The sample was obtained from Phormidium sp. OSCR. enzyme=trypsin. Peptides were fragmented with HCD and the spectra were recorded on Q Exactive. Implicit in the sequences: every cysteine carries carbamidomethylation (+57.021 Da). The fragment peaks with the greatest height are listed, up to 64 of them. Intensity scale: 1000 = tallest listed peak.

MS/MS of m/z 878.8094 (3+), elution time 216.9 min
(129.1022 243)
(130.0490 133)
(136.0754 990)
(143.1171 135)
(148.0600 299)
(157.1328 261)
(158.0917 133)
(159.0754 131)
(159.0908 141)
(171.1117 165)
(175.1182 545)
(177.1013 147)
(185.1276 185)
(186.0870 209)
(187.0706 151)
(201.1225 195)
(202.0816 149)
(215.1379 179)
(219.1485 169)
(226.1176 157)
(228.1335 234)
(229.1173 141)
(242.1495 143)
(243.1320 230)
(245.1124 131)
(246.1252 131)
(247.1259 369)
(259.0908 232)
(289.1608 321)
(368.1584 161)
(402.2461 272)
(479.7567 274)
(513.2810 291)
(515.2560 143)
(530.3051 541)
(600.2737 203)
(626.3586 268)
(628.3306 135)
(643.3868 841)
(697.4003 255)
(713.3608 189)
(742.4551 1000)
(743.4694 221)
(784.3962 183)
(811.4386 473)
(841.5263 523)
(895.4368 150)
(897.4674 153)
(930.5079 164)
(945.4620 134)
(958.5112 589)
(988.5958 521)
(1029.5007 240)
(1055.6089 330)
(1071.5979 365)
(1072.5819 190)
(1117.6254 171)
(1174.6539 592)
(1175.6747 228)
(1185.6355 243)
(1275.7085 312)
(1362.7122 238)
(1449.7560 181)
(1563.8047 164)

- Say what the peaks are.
  175.1182 (y1), 289.1608 (y2), 402.2461 (y3), 530.3051 (y4), 643.3868 (y5), 742.4551 (y6), 841.5263 (y7), 988.5958 (y8), 1117.6254 (y9), 1174.6539 (y10), 1275.7085 (y11), 1362.7122 (y12), 1449.7560 (y13), 1563.8047 (y14), 513.2810 (b4), 626.3586 (b5), 697.4003 (b6), 811.4386 (b7), 958.5112 (b8), 479.7567 (b8²⁺), 1071.5979 (b9), 1185.6355 (b10), 158.0917 (y1-NH3), 628.3306 (b11-NH3²⁺), 930.5079 (a8), 157.1328 (internal IA-CO), 159.0754 (internal TG), 185.1276 (internal IA), 186.0870 (internal AN), 187.0706 (internal GE), 201.1225 (internal DI-CO), 202.0816 (internal NS), 228.1335 (internal LN), 229.1173 (internal DI), 242.1495 (internal LQ)

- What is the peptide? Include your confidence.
  LRQDIANFLNSSTGEFVVLQLNR
Confidence: fairly high, 90%

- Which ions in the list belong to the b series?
  b4, b5, b6, b7, b8, b9 and b10.

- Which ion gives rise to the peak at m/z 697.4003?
  m/z 697.4003 = b6; the first 6 residues (LRQDIA), charge 1+.